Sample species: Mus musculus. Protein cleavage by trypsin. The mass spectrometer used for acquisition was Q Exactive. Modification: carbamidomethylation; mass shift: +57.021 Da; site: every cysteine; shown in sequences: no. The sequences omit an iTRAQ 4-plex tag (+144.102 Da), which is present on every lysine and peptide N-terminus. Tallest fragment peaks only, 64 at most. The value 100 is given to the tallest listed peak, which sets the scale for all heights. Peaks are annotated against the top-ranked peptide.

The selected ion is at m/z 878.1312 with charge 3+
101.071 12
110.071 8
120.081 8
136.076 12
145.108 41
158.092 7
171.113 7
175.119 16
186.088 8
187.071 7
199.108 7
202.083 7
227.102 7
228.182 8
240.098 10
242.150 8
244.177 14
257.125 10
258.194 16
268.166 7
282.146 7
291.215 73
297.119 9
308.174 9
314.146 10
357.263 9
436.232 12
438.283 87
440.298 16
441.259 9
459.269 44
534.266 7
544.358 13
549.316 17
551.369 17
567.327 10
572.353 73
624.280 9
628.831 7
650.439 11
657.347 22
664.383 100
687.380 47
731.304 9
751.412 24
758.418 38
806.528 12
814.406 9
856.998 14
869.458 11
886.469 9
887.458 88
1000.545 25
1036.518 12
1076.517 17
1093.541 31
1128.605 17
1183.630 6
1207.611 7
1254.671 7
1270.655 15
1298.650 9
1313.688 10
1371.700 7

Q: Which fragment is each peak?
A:
291.215 → y1
438.283 → y2
567.327 → y3
664.383 → y4
751.412 → y5
1036.518 → y8
1093.541 → y9
258.194 → b1
459.269 → b3
572.353 → b4
687.380 → b5
758.418 → b6
887.458 → b7
1000.545 → b8
1128.605 → b9
1313.688 → b11
549.316 → y3-18
1076.517 → y9-17
441.259 → b3-18
869.458 → b7-18
544.358 → a4
158.092 → internal QG-28
171.113 → internal GL
186.088 → internal QG
187.071 → internal N(deam)A
199.108 → internal PE-28
202.083 → internal SN
227.102 → internal PE
242.150 → internal IQ
257.125 → internal QQ
314.146 → internal QQG
101.071 → Imm-Q
120.081 → Imm-F
145.108 → whole tag

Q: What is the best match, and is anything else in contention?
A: ISNIN(deam)AEIQQGLLGGNNSPEFK
Confidence: 99%
Alternatives: none in contention

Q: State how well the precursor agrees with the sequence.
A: Error in ppm: -1.1 (calculated m/z 878.1322).

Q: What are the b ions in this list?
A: b1, b3, b4, b5, b6, b7, b8, b9 and b11.